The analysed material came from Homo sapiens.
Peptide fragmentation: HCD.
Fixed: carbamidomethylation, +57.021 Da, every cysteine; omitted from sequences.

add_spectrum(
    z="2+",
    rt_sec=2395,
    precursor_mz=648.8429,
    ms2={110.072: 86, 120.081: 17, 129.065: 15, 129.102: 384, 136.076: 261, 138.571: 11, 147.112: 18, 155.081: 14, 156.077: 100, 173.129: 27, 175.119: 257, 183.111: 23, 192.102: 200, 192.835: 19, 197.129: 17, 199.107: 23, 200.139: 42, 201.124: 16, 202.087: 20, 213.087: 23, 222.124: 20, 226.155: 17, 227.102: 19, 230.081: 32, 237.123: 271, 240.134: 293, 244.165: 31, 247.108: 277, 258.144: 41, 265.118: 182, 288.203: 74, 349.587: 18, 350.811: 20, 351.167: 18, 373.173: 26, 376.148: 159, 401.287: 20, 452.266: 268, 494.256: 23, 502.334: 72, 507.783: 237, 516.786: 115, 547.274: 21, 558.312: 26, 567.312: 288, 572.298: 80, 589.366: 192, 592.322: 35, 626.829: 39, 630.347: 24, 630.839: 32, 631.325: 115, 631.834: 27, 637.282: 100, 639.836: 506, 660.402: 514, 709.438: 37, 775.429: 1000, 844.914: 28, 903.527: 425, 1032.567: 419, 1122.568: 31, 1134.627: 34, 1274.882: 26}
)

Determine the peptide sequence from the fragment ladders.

The precursor m/z of 648.8429 at charge 2+ translates to a neutral mass of 1295.671 Da.

y-ion ladder, read starting at the C-terminus, from H2O plus a proton (19.018):
y1 175.119: +156.101 = R
y2 288.203: +113.084 = L/I
y3 401.287: +113.084 = L/I
y4 502.334: +101.047 = T
y5 589.366: +87.032 = S
y6 660.402: +71.036 = A
y7 775.429: +115.027 = D
y8 903.527: +128.098 = K
y9 1032.567: +129.040 = E
Gap between the last y ion and the whole peptide (MH+): 264.11 = a gap that could be T + Y

b ions read from the N-terminal end; the starting point is a proton (1.007):
b2 265.118: +264.111 = a gap that could be T + Y
b 637.282: +372.164 = perhaps W + W
b 1122.568: +485.286 = a gap of unknown composition
Last b ion to whole peptide (MH+, less water): 156.10 = R

Combined: <264.111>EKDASTLLR. These steps give only the mass of each gap. Leu and Ile weigh the same, so both are written L.

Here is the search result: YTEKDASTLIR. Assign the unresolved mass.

- YT: calculated 264.111, observed 264.111
The whole peptide comes to 1295.672 Da, against 1295.671 measured.

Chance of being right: 0.99
Ions assigned: y1+ at 175.119, y2+ at 288.203, y3+ at 401.287, y4+ at 502.334, y5+ at 589.366, y6+ at 660.402, y7+ at 775.429, y8+ at 903.527, y8++ at 452.266, y9+ at 1032.567, y9++ at 516.786, y10++ at 567.312, b2+ at 265.118, b5+ at 637.282, b10+ at 1122.568, y9-H2O++ at 507.783, b2-H2O+ at 247.108, b3-H2O+ at 376.148, a2+ at 237.123, precursor-H2O++ at 639.836, internal EK-H2O at 240.134, internal EK at 258.144, internal EKD at 373.173, immonium Y at 136.076